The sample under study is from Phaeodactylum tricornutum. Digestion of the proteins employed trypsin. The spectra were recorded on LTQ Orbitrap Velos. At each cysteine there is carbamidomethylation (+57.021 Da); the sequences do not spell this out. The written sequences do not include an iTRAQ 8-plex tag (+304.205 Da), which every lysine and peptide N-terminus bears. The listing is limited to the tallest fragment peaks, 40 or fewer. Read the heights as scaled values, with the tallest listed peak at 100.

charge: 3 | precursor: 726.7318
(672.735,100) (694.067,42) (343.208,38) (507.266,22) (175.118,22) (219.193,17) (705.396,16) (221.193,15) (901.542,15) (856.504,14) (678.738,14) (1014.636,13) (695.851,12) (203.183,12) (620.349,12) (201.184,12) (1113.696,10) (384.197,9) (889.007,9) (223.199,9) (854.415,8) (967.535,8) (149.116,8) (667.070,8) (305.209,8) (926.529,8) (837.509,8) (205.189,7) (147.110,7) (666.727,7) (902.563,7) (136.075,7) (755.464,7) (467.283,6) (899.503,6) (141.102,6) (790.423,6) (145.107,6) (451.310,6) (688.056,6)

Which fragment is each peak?
175.118  y1 +R
343.208  y3 +PA
507.266  b2 +SD
620.349  b3 +L
854.415  b5 +M[Oxidation]S
901.542  y6-H3PO4
1014.636  y7-H3PO4
1113.696  y8-H3PO4
790.423  b5-CH4SO
694.067  p-H3PO4(3+)
705.396  p-CH4SO(3+)
305.209  cleaved tag

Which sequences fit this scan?
SDLM[Oxidation]SIVLGKS[Phospho]PAR
P(correct): 99%
Not ruled out: none

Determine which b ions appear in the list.
b2, b3 and b5.

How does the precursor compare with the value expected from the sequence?
Error -0.2 ppm vs. calculated m/z 726.7320.

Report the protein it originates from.
Uncharacterized protein (PTTT1_LOCUS22019, A0A8J9T2V9), residues 189 to 202.